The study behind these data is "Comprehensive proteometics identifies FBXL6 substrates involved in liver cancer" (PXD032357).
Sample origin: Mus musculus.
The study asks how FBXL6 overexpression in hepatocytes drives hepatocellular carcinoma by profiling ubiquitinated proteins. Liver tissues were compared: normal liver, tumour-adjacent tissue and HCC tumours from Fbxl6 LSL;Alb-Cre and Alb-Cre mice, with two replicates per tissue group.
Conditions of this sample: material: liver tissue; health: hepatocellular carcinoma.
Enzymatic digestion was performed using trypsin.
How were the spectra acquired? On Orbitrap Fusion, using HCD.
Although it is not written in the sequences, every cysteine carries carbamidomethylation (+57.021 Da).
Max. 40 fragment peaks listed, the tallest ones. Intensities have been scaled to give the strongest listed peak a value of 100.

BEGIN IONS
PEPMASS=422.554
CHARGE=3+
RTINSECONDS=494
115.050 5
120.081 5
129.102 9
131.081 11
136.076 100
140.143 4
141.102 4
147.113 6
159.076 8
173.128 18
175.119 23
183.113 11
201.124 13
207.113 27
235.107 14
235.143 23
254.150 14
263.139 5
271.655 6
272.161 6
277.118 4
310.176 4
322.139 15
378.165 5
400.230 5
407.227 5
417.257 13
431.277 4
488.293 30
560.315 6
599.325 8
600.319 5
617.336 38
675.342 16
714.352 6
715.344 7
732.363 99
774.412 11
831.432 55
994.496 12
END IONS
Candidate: LSAYVDEAK(gg)R
Match probability: 99%
PTMs: a diglycine remnant of ubiquitin on K9
Elemental formula: C54H88N16O19
Calculated mass: 1264.6412 Da
Backbone bonds with an ion: 8 of 9
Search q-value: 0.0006
Source protein: APOBEC1 complementation factor (A1cf, Q5YD48)
Location: 503-512
Precursor neutral mass: 1264.640 Da
Matched peaks:
mz,ion
175.119,y(1) +R
417.257,y(2) +K(gg)
488.293,y(3) +A
617.336,y(4) +E
732.363,y(5) +D
831.432,y(6) +V
994.496,y(7) +Y
201.124,b(2) +LS
272.161,b(3) +A
400.230,y(2)-NH3
599.325,y(4)-H2O
714.352,y(5)-H2O
183.113,b(2)-H2O
254.150,b(3)-H2O
173.128,a(2)
131.081,int(SA-CO)
159.076,int(SA)
207.113,int(AY-CO)
235.107,int(AY)
235.143,int(YV-CO)
263.139,int(YV)
322.139,int(SAY)
378.165,int(YVD)
136.076,imm(Y)